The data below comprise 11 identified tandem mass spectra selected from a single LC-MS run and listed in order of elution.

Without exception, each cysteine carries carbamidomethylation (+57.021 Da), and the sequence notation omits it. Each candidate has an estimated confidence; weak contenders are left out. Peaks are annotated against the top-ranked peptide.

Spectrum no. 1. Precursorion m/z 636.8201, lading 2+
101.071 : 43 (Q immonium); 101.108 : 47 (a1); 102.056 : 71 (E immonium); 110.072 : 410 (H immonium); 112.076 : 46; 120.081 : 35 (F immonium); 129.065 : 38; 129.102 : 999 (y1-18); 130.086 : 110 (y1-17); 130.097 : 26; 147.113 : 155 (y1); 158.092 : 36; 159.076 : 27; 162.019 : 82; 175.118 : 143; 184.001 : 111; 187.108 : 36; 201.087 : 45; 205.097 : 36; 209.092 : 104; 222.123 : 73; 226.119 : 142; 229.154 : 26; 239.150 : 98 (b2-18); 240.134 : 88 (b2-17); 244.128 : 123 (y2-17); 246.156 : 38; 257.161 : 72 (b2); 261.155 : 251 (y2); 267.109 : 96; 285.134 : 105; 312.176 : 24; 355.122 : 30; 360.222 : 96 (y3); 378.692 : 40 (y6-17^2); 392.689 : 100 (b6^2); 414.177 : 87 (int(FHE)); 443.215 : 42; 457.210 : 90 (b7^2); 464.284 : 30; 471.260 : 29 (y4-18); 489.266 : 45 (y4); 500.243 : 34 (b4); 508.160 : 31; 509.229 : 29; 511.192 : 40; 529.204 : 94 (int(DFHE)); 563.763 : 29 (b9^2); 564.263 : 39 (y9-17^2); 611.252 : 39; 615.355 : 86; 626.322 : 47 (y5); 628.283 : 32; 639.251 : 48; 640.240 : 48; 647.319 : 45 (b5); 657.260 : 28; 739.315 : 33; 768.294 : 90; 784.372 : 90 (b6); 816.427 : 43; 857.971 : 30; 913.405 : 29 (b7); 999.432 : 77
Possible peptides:
#1 KQQDFHEVNK (0.99)

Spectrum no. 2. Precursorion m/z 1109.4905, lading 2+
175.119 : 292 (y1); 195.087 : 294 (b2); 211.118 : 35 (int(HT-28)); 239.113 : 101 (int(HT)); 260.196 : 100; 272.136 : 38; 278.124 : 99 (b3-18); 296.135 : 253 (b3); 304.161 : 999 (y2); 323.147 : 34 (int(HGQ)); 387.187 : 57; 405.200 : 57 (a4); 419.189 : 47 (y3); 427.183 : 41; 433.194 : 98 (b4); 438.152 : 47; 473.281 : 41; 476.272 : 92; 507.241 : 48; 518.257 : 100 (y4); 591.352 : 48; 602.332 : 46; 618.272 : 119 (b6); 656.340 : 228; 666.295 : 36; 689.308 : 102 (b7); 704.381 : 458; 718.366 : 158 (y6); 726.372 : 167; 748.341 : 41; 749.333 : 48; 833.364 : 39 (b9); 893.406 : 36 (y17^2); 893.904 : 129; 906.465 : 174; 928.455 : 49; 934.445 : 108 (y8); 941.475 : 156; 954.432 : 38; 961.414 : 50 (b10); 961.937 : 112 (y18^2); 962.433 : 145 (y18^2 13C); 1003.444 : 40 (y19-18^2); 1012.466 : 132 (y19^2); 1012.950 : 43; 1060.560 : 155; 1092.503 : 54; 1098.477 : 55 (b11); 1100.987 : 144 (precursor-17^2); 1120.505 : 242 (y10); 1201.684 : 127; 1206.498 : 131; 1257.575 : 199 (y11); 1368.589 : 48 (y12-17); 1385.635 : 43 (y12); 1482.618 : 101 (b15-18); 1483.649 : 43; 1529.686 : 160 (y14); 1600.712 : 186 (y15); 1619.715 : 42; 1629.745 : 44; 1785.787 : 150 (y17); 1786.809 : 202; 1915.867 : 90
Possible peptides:
#1 GHTHGQAGSQHGESESIVDER (0.99)

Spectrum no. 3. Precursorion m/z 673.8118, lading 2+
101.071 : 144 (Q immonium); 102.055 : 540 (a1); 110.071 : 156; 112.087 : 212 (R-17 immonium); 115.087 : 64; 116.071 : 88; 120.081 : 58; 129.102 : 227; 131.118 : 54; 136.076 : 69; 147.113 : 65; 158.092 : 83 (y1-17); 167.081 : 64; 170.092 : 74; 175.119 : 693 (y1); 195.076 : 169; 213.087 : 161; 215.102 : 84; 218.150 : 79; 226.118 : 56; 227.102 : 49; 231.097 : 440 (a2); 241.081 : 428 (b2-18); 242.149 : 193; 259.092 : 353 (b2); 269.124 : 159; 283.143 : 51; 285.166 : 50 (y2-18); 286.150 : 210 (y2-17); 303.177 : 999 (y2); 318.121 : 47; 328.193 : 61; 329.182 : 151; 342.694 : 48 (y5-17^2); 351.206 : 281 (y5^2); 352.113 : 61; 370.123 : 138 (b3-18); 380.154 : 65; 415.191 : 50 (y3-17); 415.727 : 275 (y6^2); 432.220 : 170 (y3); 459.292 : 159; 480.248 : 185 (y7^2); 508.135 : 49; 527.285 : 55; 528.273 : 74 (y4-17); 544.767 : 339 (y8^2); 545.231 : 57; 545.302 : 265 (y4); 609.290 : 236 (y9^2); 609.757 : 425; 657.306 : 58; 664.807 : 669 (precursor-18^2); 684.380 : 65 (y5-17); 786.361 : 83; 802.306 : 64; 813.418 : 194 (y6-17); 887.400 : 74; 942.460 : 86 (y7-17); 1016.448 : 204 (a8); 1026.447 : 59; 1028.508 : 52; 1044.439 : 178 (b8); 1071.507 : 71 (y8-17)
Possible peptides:
#1 EEEEERLEQR (0.99)

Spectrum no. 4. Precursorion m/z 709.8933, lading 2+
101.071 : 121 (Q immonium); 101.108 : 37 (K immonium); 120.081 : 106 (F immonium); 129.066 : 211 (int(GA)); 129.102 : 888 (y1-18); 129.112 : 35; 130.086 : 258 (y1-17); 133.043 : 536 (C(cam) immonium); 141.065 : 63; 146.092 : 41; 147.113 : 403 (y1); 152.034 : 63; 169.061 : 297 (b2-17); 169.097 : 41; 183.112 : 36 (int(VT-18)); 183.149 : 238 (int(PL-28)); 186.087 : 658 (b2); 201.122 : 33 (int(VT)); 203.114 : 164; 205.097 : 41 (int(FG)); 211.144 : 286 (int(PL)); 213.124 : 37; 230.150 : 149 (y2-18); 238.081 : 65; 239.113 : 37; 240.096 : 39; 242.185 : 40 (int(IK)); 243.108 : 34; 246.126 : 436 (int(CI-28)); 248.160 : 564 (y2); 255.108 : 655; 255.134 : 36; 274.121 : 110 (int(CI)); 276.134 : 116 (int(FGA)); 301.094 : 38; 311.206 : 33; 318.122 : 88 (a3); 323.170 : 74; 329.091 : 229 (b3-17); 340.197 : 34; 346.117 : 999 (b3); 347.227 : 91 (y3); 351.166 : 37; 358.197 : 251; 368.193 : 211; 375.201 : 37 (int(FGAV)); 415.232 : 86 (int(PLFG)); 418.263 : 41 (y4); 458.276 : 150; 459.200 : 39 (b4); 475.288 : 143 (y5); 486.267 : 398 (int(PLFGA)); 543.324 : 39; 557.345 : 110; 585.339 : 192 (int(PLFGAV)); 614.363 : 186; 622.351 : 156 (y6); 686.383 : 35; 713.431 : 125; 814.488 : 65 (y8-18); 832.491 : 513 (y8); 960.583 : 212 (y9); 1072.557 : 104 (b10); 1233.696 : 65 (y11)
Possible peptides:
#1 GQCIKPLFGAVTK (0.99)

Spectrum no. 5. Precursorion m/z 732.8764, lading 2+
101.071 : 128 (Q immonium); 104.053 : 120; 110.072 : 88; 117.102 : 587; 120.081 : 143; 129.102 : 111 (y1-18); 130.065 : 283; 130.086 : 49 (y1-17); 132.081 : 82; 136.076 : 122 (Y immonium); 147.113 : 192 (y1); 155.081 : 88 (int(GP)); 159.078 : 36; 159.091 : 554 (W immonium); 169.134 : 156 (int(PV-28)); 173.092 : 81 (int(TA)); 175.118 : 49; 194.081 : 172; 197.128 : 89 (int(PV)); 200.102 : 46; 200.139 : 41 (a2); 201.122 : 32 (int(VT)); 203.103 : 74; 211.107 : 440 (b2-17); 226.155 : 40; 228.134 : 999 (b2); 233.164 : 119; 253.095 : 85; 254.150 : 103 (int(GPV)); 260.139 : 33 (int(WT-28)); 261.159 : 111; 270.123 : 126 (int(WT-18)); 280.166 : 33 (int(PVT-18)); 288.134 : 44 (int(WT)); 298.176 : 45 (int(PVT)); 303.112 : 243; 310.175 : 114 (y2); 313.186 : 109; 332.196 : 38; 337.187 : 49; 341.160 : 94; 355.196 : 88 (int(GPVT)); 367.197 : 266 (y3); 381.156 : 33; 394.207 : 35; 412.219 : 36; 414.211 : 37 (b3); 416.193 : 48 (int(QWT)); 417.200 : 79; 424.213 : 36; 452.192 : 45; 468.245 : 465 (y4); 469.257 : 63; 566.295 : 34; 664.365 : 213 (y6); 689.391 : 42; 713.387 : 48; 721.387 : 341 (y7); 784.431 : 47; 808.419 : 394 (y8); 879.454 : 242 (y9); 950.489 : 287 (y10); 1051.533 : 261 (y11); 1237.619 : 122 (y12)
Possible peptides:
#1 VQWTAASGPVTGYK (0.99)

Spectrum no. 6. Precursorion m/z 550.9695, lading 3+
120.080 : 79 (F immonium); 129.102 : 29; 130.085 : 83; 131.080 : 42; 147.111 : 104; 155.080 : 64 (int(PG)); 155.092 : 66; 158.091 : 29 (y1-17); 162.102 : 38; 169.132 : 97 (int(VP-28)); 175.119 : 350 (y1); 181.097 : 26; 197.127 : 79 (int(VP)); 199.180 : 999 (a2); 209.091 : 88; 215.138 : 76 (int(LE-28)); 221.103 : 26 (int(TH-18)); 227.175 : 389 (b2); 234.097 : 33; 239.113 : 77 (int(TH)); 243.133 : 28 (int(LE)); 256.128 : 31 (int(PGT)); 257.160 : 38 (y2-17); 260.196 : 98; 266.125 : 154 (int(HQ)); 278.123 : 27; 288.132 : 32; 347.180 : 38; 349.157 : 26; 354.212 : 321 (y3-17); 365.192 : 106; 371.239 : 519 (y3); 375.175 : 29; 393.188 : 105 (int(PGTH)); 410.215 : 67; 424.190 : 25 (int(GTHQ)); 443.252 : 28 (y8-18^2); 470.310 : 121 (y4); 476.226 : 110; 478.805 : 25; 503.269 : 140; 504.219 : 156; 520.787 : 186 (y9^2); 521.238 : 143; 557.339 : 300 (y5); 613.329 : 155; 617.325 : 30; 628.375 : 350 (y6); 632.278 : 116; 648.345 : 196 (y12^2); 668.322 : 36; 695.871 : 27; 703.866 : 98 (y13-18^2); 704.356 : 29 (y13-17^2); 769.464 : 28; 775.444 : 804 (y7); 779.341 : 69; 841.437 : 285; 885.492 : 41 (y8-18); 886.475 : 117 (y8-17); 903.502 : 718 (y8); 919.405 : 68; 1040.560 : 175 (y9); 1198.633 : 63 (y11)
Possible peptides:
#1 LLEPGTHQFASVPVR (0.99)

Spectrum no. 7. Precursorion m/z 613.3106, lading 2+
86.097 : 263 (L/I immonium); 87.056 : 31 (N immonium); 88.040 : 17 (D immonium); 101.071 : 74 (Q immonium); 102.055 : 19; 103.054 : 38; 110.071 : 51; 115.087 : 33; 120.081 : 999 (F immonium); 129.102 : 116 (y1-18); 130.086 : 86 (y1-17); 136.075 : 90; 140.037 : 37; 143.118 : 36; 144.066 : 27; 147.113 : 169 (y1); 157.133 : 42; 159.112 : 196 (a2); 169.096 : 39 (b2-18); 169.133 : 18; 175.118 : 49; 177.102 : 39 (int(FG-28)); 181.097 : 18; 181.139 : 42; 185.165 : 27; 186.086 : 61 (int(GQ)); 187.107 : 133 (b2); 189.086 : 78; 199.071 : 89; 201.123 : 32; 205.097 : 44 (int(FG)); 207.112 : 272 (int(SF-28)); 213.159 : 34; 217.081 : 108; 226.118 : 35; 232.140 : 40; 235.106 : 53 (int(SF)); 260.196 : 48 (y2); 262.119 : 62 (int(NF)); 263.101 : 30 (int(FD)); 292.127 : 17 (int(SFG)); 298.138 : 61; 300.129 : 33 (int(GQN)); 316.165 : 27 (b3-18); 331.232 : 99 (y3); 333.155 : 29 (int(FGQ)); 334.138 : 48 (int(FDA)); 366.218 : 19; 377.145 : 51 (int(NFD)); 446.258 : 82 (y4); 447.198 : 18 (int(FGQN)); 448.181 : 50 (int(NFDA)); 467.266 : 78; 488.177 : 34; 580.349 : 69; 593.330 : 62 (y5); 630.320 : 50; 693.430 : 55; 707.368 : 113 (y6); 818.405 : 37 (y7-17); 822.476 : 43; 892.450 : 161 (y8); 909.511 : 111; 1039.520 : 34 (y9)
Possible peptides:
#1 VSFGQNFDALK (0.99)

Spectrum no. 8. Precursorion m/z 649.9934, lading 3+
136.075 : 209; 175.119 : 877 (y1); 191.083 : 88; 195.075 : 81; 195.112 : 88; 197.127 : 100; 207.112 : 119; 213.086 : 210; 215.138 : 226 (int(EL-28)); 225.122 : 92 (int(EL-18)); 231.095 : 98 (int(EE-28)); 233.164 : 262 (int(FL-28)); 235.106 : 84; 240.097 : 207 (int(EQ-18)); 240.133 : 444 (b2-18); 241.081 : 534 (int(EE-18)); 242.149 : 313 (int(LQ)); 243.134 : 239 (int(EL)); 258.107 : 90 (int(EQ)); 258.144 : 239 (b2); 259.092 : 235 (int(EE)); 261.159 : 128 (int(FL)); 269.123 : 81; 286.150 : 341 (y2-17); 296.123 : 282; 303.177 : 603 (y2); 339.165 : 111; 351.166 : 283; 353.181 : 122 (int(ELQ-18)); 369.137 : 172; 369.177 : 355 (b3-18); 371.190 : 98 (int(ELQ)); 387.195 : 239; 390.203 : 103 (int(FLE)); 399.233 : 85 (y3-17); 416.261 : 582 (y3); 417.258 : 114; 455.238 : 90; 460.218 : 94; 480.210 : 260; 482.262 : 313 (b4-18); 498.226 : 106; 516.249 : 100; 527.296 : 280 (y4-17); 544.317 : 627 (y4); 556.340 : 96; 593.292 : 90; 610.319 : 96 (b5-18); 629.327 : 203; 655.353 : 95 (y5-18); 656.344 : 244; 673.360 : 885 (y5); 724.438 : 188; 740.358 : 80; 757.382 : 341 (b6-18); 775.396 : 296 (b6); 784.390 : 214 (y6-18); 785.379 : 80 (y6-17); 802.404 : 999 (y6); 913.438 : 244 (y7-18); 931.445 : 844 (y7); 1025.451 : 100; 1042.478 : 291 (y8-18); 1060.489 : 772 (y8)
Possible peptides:
#1 EKELQFLEEEEQLQR (0.99)

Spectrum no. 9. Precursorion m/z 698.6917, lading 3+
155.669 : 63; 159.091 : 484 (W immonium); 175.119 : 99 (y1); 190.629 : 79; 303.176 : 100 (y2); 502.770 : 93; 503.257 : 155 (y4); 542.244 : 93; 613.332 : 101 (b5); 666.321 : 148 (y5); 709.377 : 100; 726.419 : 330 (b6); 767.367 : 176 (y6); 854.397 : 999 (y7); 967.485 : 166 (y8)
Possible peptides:
#1 KLQNEIWSQISTYAEQR (0.99)

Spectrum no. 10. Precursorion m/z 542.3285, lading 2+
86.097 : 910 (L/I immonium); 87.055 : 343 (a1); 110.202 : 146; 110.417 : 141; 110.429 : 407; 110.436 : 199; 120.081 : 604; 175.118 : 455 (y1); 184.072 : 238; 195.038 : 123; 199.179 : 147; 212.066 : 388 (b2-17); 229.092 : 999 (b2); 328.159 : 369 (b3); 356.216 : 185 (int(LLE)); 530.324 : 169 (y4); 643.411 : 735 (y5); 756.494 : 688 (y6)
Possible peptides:
#1 NNVLLELLR (0.99)

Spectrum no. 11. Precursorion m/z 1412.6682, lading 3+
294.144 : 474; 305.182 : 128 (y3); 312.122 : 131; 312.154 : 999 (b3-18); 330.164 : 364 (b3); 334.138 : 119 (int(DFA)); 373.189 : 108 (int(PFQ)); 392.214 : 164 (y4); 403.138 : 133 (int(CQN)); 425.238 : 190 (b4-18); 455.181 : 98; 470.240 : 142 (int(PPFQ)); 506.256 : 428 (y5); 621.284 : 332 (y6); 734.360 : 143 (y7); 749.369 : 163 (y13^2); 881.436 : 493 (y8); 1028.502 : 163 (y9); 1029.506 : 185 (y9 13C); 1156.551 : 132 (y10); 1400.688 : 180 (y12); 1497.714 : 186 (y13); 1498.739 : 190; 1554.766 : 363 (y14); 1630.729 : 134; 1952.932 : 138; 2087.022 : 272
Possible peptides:
#1 EVTICQNNEDFAVLKPVDPDGPENGPPFQFFLDNSASK (0.90)

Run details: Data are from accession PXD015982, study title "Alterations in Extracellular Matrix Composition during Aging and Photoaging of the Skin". Derived from Homo sapiens. Cryo-milled skin was extracted step-wise into a cellular fraction (NaCl/CHAPS), a soluble ECM fraction (chaotrope) and an insoluble ECM fraction (CNBr digest). Each fraction was digested by FASP with trypsin and analysed by nanoLC C18 120-min gradient on an LTQ Orbitrap Velos with top-20 CID. Cleavage enzyme: trypsin. Recorded on LTQ Orbitrap Velos.